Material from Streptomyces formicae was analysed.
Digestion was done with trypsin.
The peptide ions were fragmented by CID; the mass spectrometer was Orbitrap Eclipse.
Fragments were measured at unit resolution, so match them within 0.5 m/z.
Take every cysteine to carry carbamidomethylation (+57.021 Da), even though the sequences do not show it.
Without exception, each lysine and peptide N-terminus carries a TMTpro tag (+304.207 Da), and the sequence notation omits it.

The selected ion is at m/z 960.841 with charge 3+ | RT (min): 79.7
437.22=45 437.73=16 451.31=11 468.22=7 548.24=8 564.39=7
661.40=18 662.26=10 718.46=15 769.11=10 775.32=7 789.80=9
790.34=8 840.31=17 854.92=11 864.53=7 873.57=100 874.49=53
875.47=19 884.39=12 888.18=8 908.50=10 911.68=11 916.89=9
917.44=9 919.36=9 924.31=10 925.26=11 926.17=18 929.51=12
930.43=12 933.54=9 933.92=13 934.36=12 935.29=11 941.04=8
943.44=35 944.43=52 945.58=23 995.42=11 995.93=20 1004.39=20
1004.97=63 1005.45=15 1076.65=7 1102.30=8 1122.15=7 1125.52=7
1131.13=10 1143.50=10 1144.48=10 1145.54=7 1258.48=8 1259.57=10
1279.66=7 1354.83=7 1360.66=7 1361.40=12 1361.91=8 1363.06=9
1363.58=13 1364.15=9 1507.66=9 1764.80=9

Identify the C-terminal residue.
Lysine, written K.

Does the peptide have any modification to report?
No modifications to list.

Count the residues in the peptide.
Peptide length = 23 residues.

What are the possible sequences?
GWLGPGAEANSYAEGTAAPPDLK
Match probability: 99%

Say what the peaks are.
437.22 = y5 2+ or b6 2+; 451.31 = y1; 548.24 = b2; 564.39 = y2; 661.40 = b3; 718.46 = b4; 769.11 = y12 2+; 789.80 = b13 2+; 854.92 = b14 2+; 873.57 = y5; 874.49 = y5 M+1; 933.92 = b16 2+; 943.44 = b7; 944.43 = y6; 945.58 = y6 M+1; 1004.39 = b18 2+; 1125.52 = b9-H2O; 1143.50 = b9; 1507.66 = b12; 1764.80 = b15

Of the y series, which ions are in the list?
y1, y2, y5, y6 and y12.

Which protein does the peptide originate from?
Oxidoreductase, 2OG-Fe(II) oxygenase family (KY5_4596c, A0A291QDR4), residues 113 to 135.

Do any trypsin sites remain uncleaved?
The peptide contains none.

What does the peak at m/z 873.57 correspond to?
At m/z 873.57: y5, corresponding to the last 5 residues (PPDLK), charge 1+.